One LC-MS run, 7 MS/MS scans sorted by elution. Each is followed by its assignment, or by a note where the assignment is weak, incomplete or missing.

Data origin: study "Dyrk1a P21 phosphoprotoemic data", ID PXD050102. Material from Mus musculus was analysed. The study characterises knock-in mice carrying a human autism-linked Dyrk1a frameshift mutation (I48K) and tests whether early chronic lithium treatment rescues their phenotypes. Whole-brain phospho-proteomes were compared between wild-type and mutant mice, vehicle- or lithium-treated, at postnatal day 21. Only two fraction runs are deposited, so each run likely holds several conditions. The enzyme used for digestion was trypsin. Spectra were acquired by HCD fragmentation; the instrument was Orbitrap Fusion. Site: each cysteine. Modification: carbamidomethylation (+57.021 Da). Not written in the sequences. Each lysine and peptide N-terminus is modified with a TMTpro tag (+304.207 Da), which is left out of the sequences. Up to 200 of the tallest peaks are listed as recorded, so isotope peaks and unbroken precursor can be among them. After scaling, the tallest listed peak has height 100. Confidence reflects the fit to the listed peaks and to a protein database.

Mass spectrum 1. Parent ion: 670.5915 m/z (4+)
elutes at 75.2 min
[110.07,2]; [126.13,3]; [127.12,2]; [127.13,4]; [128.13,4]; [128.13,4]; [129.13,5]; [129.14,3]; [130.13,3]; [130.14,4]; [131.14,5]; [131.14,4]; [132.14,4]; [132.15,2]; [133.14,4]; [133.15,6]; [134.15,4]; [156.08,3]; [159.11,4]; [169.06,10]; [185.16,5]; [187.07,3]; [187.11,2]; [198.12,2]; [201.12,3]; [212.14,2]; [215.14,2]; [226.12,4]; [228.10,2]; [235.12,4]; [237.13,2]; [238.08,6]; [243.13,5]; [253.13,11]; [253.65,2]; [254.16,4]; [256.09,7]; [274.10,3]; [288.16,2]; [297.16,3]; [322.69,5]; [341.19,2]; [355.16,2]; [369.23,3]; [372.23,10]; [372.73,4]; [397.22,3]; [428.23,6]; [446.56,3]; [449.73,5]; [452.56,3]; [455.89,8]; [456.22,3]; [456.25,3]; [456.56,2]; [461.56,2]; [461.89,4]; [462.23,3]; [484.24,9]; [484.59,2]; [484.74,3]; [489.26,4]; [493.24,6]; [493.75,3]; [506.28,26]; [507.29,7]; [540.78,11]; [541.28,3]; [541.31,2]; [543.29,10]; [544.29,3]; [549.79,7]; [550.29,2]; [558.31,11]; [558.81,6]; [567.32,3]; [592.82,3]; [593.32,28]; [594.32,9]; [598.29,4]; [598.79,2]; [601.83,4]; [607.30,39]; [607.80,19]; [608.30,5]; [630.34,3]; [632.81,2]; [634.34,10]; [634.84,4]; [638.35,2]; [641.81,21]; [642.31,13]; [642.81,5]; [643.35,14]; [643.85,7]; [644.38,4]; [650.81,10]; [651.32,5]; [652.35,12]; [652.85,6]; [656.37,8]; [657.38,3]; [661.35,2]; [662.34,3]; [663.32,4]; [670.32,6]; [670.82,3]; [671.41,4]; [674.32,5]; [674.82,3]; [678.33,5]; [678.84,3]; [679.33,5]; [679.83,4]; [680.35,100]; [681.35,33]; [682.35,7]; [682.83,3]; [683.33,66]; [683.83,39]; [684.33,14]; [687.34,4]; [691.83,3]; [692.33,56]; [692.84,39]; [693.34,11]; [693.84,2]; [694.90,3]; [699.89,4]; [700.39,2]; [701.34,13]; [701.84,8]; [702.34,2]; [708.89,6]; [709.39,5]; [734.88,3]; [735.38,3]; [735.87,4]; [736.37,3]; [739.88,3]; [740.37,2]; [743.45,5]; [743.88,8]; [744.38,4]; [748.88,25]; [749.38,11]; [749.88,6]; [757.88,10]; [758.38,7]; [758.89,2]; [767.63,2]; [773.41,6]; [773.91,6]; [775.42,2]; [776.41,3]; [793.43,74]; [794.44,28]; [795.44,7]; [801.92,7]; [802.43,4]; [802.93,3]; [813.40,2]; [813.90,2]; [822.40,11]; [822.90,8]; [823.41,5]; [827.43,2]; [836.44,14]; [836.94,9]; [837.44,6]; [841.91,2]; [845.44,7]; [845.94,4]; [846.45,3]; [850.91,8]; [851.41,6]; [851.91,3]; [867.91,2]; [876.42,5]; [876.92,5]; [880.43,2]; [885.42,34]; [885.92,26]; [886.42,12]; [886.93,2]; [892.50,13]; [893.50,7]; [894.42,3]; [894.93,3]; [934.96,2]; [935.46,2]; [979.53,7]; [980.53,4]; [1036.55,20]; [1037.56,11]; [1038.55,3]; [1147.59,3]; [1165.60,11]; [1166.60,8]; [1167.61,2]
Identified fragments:
680.35: y6
793.43: y7
692.33: b10-18^2
692.84: b10-18^2 isotope
607.30: b8^2
885.42: b14-18^2
681.35: y6 isotope
593.32: y5
794.44: y7 isotope
506.28: y4
885.92: b14-18^2 isotope
748.88: b11-18^2
641.81: b9-18^2
1036.55: y10
607.80: b8^2 isotope
701.34: b10^2
892.50: y8
642.31: b9-18^2 isotope
652.35: b10-98^2
886.42: b14-18^2 2nd isotope
558.31: b8-98^2
253.13: y2
822.40: b12^2
749.38: b11-18^2 isotope
1037.56: y10 isotope
540.78: b7-18^2
1165.60: y11
693.34: b10-18^2 2nd isotope
757.88: b11^2
650.81: b9^2
372.23: b4-98^2
169.06: internal EG-18
484.24: b6-18^2
594.32: y5 isotope
1166.60: y11 isotope
850.91: b13^2
701.84: b10^2 isotope
822.90: b12^2 isotope
758.38: b11^2 isotope
549.79: b7^2
507.29: y4 isotope
845.44: b14-98^2
795.44: y7 2nd isotope
979.53: y9
256.09: internal EGS-18
893.50: y8 isotope
801.92: b13-98^2
682.35: y6 2nd isotope
749.88: b11-18^2 2nd isotope
558.81: b8-98^2 isotope
652.85: b10-98^2 isotope
708.89: b11-98^2
133.15: reporter ion
851.41: b13^2 isotope
493.24: b6^2
773.91: b12-98^2 isotope
428.23: internal SSPR
773.41: b12-98^2
243.13: internal IE
608.30: b8^2 2nd isotope
449.73: b5^2
743.45: b4-98
651.32: b9^2 isotope
823.41: b12^2 2nd isotope
131.14: reporter ion
322.69: b3-98^2
642.81: b9-18^2 2nd isotope
709.39: b11-98^2 isotope
129.13: reporter ion
598.29: b8-18^2
845.94: b14-98^2 isotope
254.16: internal PR
133.14: reporter ion
235.12: y2-18
134.15: reporter ion
980.53: y9 isotope
130.14: reporter ion
131.14: reporter ion
132.14: reporter ion
601.83: b9-98^2
128.13: reporter ion
663.32: y6-17
489.26: y4-17
159.11: internal SV-28
644.38: b3-98
127.13: reporter ion
372.73: b4-98^2 isotope
128.13: reporter ion
802.43: b13-98^2 isotope
130.13: reporter ion
201.12: internal SL
129.14: reporter ion
156.08: y1
397.22: y7^2
484.74: b6-18^2 isotope
541.28: b7-18^2 isotope
776.41: y7-17
126.13: reporter ion
851.91: b13^2 2nd isotope
1147.59: y11-18
493.75: b6^2 isotope
1038.55: y10 2nd isotope
802.93: b13-98^2 2nd isotope
187.07: internal EG
274.10: internal EGS
297.16: y5^2
662.34: y6-18
846.45: b14-98^2 2nd isotope
841.91: b13-18^2
880.43: b5-18
127.12: reporter ion
132.15: reporter ion
110.07: immonium H
1167.61: y11 2nd isotope
886.93: b14-18^2 3rd isotope
935.46: b15-18^2 isotope
288.16: y5-18^2
934.96: b15-18^2
758.89: b11^2 2nd isotope
813.40: b12-18^2
253.65: y4^2
215.14: internal TI
187.11: internal SV
702.34: b10^2 2nd isotope
550.29: b7^2 isotope
598.79: b8-18^2 isotope
775.42: y7-18
693.84: b10-18^2 3rd isotope
341.19: internal SPR
813.90: b12-18^2 isotope
Ranked matches:
1. RNS[Phospho]VGSLDSTIEGSVISSPRPH [0.99]
Precursor error: +0.7 ppm
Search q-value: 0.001
Order not shown by the fragments: R1-G5, P19-R20

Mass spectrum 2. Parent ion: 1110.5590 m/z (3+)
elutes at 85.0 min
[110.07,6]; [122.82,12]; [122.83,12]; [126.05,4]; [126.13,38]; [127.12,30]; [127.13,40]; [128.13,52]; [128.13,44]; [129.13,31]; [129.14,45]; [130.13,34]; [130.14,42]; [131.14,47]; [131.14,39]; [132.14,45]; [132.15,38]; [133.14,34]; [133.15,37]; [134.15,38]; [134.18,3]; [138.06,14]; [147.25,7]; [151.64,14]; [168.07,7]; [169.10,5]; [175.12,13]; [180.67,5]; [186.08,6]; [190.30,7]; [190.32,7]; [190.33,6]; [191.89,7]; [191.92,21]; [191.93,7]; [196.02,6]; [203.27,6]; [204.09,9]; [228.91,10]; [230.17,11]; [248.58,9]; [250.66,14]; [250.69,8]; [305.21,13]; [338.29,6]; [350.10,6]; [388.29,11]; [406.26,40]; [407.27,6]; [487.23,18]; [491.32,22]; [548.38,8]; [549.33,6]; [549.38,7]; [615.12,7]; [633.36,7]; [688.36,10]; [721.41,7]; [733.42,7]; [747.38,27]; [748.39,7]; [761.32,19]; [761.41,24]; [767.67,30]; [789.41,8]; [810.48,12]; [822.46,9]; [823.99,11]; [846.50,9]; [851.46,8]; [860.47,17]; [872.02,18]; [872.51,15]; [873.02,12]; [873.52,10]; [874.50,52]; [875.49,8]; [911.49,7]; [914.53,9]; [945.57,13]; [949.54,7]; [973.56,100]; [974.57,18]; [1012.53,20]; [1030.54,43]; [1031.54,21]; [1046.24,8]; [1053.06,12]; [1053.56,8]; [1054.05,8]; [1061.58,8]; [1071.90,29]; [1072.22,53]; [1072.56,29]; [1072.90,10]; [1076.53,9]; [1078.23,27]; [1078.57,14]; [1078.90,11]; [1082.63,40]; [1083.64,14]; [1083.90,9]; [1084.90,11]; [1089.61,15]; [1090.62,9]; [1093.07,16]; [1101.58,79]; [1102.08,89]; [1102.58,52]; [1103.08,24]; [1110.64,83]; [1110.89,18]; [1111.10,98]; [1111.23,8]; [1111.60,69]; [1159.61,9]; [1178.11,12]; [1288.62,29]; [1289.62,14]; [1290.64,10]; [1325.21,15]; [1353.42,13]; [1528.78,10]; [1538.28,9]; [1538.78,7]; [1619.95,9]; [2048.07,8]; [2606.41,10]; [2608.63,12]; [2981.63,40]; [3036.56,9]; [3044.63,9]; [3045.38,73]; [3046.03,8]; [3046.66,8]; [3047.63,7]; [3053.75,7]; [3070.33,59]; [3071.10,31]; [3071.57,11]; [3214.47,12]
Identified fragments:
1102.08: y17^2 isotope
1101.58: y17^2
1102.58: y17^2 2nd isotope
128.13: reporter ion
131.14: reporter ion
132.14: reporter ion
129.14: reporter ion
128.13: reporter ion
1030.54: b7-98
130.14: reporter ion
127.13: reporter ion
406.26: b1
131.14: reporter ion
132.15: reporter ion
126.13: reporter ion
134.15: reporter ion
133.15: reporter ion
133.14: reporter ion
130.13: reporter ion
129.13: reporter ion
127.12: reporter ion
1288.62: y11
747.38: b4
1103.08: y17^2 3rd isotope
1031.54: b7-98 isotope
860.47: b5
1289.62: y11 isotope
175.12: y1
305.21: whole tag
1290.64: y11 2nd isotope
688.36: y6
914.53: internal PPEGTK
789.41: y7
748.39: b4 isotope
911.49: y13^2
407.27: b1 isotope
Ranked matches:
1. TPEDIS[Phospho]TPPEGTKPCLQ[Deamidated]TPVTSER [0.90]
Precursor error: +4.7 ppm
Order not shown by the fragments: P2-D4, S6-T7, P8-G11, T12-K13, P14-Q17, P19-E23

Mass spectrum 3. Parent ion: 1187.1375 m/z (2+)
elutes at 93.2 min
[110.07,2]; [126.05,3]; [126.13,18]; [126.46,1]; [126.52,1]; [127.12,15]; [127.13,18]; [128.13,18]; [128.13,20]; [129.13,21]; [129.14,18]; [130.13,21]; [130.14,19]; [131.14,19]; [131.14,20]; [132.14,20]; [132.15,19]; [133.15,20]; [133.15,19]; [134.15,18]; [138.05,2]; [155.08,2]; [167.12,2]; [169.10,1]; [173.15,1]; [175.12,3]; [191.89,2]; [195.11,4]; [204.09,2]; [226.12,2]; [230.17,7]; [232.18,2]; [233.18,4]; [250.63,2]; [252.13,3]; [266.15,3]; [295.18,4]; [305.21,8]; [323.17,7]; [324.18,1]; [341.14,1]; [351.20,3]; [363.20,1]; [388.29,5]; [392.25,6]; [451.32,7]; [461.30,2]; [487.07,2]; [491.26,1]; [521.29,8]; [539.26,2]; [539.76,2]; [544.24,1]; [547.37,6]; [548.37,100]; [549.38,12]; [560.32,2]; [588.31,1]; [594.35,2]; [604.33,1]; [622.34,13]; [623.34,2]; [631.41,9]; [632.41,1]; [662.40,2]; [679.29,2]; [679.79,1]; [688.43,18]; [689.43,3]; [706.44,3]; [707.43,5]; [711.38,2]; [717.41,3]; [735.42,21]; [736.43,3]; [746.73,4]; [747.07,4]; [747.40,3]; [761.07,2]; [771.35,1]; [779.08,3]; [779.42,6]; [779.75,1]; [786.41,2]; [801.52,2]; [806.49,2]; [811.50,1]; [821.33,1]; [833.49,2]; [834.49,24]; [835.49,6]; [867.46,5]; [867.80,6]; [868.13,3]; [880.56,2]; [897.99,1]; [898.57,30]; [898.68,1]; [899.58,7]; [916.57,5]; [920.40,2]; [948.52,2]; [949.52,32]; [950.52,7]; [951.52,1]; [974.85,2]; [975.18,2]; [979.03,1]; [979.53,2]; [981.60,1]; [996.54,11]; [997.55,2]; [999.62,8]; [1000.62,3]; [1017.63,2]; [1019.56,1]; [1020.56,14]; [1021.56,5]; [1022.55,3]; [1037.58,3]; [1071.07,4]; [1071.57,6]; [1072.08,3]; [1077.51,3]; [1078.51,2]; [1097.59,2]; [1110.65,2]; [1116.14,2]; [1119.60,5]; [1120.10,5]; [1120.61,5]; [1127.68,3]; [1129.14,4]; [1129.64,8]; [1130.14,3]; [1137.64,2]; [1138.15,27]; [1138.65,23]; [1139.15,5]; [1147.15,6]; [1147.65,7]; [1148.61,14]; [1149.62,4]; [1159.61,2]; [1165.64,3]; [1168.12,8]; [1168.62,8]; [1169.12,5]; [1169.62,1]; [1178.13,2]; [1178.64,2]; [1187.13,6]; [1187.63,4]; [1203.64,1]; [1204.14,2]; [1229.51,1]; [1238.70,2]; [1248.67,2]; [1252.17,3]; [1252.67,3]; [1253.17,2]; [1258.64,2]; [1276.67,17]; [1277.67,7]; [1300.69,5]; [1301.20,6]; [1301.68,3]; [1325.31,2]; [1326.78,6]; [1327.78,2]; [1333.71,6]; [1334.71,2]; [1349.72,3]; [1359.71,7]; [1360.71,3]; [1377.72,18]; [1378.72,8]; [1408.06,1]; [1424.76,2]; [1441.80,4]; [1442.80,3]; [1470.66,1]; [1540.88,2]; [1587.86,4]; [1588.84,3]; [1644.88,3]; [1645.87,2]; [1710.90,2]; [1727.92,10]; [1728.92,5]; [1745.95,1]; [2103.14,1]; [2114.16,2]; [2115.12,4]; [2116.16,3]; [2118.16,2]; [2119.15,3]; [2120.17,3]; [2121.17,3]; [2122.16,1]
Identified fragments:
548.37: y2
949.52: b6
898.57: y6-98
1138.15: p-98^2
834.49: b5
1138.65: p-98^2 isotope
130.13: reporter ion
735.42: b4
129.13: reporter ion
132.14: reporter ion
128.13: reporter ion
133.15: reporter ion
131.14: reporter ion
131.14: reporter ion
130.14: reporter ion
133.15: reporter ion
132.15: reporter ion
688.43: y4-98
134.15: reporter ion
1377.72: b10
129.14: reporter ion
126.13: reporter ion
128.13: reporter ion
127.13: reporter ion
1276.67: b9
127.12: reporter ion
1020.56: b7
1148.61: b8
622.34: b3
549.38: y2 isotope
996.54: y6
1727.92: b14-98
631.41: y3-98
1378.72: b10 isotope
521.29: b2
999.62: y7-98
305.21: whole tag
899.58: y6-98 isotope
950.52: b6 isotope
451.32: y1
1277.67: b9 isotope
1359.71: b10-18
392.25: b1
1187.13: p^2
1326.78: y10-98
835.49: b5 isotope
1139.15: p-98^2 2nd isotope
867.46: y13-18^2
1120.61: a8
707.43: a4
1728.92: b14-98 isotope
1021.56: b7 isotope
1587.86: b12
1149.62: b8 isotope
1441.80: y11-98
1187.63: p^2 isotope
1360.71: b10-18 isotope
689.43: y4-98 isotope
1127.68: y8-98
736.43: b4 isotope
1644.88: b13
1442.80: y11-98 isotope
1349.72: a10
1000.62: y7-98 isotope
717.41: b4-18
786.41: y4
806.49: a5
711.38: y3-18
1097.59: y7
997.55: y6 isotope
801.52: y5-98
1178.64: p-18^2 isotope
1327.78: y10-98 isotope
594.35: a3
1178.13: p-18^2
623.34: b3 isotope
1248.67: a9
1645.87: b13 isotope
632.41: y3-98 isotope
951.52: b6 2nd isotope
604.33: b3-18
Ranked matches:
1. SETLVN[Deamidated]AQQTPLGT[Phospho]PK [0.90]
Precursor error: +5.0 ppm
Order not shown by the fragments: P11-L12

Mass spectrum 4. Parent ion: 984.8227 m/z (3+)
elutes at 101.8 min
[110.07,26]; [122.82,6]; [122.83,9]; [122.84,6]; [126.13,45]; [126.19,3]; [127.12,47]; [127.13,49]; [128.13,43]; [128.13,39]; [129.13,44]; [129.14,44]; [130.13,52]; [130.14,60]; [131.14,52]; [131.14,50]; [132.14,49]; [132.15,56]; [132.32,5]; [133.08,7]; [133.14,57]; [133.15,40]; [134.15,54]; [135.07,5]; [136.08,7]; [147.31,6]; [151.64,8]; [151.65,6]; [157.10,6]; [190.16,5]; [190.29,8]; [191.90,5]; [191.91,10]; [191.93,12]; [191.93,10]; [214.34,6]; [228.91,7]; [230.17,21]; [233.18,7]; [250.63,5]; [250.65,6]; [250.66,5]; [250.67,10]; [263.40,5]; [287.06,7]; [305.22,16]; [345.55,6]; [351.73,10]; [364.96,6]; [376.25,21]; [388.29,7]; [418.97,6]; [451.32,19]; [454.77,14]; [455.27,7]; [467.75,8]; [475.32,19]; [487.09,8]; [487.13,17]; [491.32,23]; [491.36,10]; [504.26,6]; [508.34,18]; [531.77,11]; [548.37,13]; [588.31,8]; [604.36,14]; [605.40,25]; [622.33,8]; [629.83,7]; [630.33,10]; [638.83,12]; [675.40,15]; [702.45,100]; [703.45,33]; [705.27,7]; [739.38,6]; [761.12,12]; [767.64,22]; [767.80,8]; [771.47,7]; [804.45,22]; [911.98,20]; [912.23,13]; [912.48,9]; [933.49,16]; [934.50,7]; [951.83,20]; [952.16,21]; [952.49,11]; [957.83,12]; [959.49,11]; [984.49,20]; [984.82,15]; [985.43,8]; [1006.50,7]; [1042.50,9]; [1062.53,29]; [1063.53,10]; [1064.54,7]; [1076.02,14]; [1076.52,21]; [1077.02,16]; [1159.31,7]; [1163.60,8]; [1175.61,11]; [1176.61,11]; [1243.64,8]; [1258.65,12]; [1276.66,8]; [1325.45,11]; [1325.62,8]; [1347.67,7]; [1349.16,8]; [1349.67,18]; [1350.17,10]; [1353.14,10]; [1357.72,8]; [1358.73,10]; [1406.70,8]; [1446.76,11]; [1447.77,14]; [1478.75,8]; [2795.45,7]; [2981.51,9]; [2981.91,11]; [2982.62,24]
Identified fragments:
702.45: y4
130.14: reporter ion
133.14: reporter ion
132.15: reporter ion
134.15: reporter ion
131.14: reporter ion
130.13: reporter ion
131.14: reporter ion
127.13: reporter ion
132.14: reporter ion
127.12: reporter ion
126.13: reporter ion
129.14: reporter ion
129.13: reporter ion
128.13: reporter ion
133.15: reporter ion
128.13: reporter ion
703.45: y4 isotope
1062.53: b7
110.07: immonium H
605.40: y3
491.32: y2-17
804.45: b5
376.25: b1
1076.52: b17-98^2 isotope
451.32: y1
475.32: b2
508.34: y2
933.49: b6
305.22: whole tag
1077.02: b17-98^2 2nd isotope
675.40: b4
604.36: b3
1076.02: b17-98^2
454.77: y6-98^2
1447.77: b11 isotope
1258.65: b9-18
1446.76: b11
1176.61: b8 isotope
1175.61: b8
1358.73: b10-18 isotope
1063.53: b7 isotope
351.73: y4^2
622.33: y9-98^2
1357.72: b10-18
1243.64: y9-98
1406.70: y10-98
1276.66: b9
1064.54: b7 2nd isotope
771.47: y5-98
1006.50: y6
934.50: b6 isotope
455.27: y6-98^2 isotope
136.08: immonium Y
739.38: y11-98^2
Ranked matches:
1. AVEAEEELTVAYGYDHS[Phospho]PPGK isolated at M+2 [0.99]
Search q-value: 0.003
Order not shown by the fragments: V10-A11, Y12-D15, H16-S17

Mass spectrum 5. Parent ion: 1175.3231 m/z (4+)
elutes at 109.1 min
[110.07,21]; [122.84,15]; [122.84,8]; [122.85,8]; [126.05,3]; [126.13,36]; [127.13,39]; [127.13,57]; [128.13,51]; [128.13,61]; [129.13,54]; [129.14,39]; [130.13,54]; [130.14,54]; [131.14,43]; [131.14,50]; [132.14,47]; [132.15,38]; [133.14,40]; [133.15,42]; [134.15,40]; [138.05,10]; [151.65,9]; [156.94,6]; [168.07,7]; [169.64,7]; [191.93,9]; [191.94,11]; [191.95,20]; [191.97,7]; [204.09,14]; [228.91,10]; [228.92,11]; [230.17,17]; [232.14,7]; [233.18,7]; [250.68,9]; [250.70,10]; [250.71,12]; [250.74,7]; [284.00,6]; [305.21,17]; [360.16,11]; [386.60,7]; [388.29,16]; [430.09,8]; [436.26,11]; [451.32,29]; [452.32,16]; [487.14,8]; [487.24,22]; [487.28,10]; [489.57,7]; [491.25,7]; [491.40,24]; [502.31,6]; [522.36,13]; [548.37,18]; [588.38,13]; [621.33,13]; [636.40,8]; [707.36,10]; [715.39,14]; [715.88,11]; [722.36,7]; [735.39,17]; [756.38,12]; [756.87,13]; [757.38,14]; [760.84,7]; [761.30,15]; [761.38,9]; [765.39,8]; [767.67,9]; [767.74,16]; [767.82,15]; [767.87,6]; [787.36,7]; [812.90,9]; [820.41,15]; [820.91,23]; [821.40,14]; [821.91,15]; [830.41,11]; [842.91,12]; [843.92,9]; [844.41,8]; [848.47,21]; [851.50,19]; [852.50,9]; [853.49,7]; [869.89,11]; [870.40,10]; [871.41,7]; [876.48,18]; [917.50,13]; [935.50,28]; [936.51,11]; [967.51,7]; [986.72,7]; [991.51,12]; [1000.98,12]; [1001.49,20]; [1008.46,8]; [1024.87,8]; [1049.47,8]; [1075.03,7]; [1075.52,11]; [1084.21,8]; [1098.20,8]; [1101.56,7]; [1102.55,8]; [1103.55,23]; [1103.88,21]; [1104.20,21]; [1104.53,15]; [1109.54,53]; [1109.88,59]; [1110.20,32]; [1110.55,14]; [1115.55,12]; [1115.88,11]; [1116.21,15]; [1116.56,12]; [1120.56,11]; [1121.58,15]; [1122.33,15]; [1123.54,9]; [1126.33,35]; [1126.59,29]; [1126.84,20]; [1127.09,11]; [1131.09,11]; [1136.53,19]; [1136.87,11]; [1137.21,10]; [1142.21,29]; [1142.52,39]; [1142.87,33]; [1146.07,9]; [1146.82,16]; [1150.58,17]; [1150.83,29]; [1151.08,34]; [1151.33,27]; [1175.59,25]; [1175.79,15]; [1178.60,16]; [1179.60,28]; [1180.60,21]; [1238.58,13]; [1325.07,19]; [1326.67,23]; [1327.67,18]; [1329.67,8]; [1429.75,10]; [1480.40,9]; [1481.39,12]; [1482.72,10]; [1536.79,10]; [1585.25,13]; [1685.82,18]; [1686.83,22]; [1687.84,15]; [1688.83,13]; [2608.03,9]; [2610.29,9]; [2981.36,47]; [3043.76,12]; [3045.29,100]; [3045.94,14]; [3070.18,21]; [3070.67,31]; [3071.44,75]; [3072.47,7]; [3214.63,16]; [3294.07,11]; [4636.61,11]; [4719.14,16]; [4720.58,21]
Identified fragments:
128.13: reporter ion
127.13: reporter ion
129.13: reporter ion
130.13: reporter ion
130.14: reporter ion
128.13: reporter ion
131.14: reporter ion
132.14: reporter ion
131.14: reporter ion
133.15: reporter ion
133.14: reporter ion
134.15: reporter ion
129.14: reporter ion
127.13: reporter ion
132.15: reporter ion
126.13: reporter ion
451.32: y1
935.50: b6
1103.55: y7-18 isotope
110.07: immonium H
848.47: b5
876.48: y5
735.39: b4
305.21: whole tag
452.32: y1 isotope
715.39: y10^2
1585.25: b24-98^2
917.50: b6-18
588.38: y2
991.51: y6
936.51: b6 isotope
1120.56: y7
1429.75: y10
1102.55: y7-18
Ranked matches:
1. DSEVLSPMADESLAVSHKDS[Phospho]LEAS[Phospho]PVLEDNSSHK isolated at M+2 [0.20]
2. DSEVLSPMADES[Phospho]LAVSHKDSLEAS[Phospho]PVLEDNSSHK isolated at M+2 [0.20]
3. DSEVLSPMADESLAVS[Phospho]HKDSLEAS[Phospho]PVLEDNSSHK isolated at M+2 [0.20]
4. DSEVLS[Phospho]PMADESLAVSHKDSLEAS[Phospho]PVLEDNSSHK isolated at M+2 [0.05]

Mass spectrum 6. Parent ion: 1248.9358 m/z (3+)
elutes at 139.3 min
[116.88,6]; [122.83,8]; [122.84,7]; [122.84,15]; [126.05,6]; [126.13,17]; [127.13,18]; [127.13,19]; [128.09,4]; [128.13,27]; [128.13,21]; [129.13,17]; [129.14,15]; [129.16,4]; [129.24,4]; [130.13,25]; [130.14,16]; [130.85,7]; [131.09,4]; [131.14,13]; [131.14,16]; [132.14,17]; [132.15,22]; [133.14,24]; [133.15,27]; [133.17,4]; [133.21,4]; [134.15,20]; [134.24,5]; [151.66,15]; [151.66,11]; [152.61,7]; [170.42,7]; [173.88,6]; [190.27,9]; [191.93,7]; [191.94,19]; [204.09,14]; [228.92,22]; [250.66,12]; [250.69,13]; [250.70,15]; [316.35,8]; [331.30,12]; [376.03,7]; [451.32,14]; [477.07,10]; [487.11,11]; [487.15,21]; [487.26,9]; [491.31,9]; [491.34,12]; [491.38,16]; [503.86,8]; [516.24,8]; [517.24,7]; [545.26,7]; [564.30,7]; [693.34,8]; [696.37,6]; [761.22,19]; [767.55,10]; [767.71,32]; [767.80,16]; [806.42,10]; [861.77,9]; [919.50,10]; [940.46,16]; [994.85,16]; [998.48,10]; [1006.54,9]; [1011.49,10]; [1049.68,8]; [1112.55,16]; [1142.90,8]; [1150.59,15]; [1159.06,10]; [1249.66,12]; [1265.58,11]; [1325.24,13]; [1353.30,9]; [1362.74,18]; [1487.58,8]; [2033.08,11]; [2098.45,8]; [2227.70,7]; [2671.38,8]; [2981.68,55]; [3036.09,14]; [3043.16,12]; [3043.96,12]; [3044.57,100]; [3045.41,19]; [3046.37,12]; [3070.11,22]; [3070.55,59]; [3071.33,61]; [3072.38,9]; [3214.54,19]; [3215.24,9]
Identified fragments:
133.15: reporter ion
128.13: reporter ion
130.13: reporter ion
133.14: reporter ion
132.15: reporter ion
128.13: reporter ion
134.15: reporter ion
127.13: reporter ion
127.13: reporter ion
1362.74: b11
126.13: reporter ion
132.14: reporter ion
129.13: reporter ion
130.14: reporter ion
131.14: reporter ion
1150.59: b9
129.14: reporter ion
451.32: y1
131.14: reporter ion
919.50: b6
806.42: b5
1006.54: b7
693.34: b4
564.30: b3
Ranked matches:
1. GSDELLSGSVLSSPNSNMSGMVVTANGNDS[Phospho]K isolated at M+2 [0.45]
2. GSDELLSGSVLSSPNSNMSGMVVT[Phospho]ANGNDSK isolated at M+2 [0.15]
3. GSDELLSGSVLSSPNSNMSGMVVT[Phospho]AN[Deamidated]GNDSK isolated at M+1 [0.10]
4. GSDELLSGSVLSS[Phospho]PNSNMSGMVVTANGNDSK isolated at M+2 [0.05]

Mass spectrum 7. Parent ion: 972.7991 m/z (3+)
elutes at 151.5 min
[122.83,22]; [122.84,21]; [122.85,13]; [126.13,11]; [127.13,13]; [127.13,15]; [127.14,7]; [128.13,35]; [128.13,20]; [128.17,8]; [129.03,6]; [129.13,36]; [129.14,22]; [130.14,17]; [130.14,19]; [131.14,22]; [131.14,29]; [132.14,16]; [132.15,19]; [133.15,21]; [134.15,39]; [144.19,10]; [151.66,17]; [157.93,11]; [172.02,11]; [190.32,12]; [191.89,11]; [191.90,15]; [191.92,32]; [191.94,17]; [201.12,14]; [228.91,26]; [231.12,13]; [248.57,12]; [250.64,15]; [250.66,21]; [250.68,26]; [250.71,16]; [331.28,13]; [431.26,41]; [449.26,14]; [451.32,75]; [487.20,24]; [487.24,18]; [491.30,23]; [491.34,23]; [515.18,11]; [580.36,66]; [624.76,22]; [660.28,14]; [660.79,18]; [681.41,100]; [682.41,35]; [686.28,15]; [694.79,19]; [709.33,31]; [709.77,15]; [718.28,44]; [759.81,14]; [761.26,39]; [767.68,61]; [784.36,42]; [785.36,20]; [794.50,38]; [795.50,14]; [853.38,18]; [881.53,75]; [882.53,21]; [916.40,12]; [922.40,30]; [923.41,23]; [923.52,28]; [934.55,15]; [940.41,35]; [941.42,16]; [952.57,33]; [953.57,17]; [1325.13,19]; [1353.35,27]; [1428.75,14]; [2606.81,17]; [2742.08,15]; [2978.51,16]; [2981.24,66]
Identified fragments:
681.41: y3
881.53: y5
451.32: y1
580.36: y2
784.36: b5
431.26: b2-98
134.15: reporter ion
794.50: y4
129.13: reporter ion
682.41: y3 isotope
940.41: b7-98
128.13: reporter ion
952.57: y6
709.33: b4-18
131.14: reporter ion
131.14: reporter ion
129.14: reporter ion
133.15: reporter ion
882.53: y5 isotope
128.13: reporter ion
785.36: b5 isotope
130.14: reporter ion
132.15: reporter ion
853.38: b6-18
130.14: reporter ion
953.57: y6 isotope
132.14: reporter ion
941.42: b7-98 isotope
934.55: y6-18
127.13: reporter ion
795.50: y4 isotope
127.13: reporter ion
126.13: reporter ion
127.14: reporter ion
Ranked matches:
1. GS[Phospho]PTGSS[Phospho]PNNASELSLASLTEK isolated at M+1 [0.55]
2. GS[Phospho]PTGS[Phospho]SPNNASELSLASLTEK isolated at M+1 [0.20]